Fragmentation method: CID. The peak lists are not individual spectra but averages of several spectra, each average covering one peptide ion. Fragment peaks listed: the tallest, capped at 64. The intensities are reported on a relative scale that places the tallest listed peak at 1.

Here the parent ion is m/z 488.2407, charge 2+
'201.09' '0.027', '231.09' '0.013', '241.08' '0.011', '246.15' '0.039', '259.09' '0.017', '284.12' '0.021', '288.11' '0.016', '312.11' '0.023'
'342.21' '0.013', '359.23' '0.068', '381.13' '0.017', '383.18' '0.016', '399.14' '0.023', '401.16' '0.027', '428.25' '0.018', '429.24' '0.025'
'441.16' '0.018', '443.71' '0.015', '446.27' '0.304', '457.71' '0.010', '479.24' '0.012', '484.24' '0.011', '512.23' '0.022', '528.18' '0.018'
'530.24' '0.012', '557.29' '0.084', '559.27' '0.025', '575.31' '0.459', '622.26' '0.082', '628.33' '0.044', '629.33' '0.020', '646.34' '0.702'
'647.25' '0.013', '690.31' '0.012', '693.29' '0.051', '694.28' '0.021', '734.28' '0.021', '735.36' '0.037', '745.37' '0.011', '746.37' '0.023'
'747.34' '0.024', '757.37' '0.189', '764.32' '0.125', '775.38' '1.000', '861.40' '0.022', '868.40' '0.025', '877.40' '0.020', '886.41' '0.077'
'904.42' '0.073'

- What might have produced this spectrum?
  {"AEEAESIAR": "99%"}

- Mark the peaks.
  - y2, 246.15
- y3, 359.23
- y4, 446.27
- y5, 575.31
- y6, 646.34
- y7, 775.38
- y8, 904.42
- b2, 201.09
- b4, 401.16
- y3-NH3, 342.21
- y4-H2O, 428.25
- y4-NH3, 429.24
- y5-H2O, 557.29
- y6-H2O, 628.33
- y7-H2O, 757.37
- y8-H2O, 886.41
- y8-H2O 2+, 443.71
- b3-H2O, 312.11
- EE-CO internal, 231.09
- EE-H2O internal, 241.08
- EE internal, 259.09
- AES internal, 288.11

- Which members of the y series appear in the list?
  y2, y3, y4, y5, y6, y7 and y8.

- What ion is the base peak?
  You are looking at y7 at m/z 775.38, which corresponds to the last 7 residues (EAESIAR), charge 1+.

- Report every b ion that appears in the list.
  b2 and b4.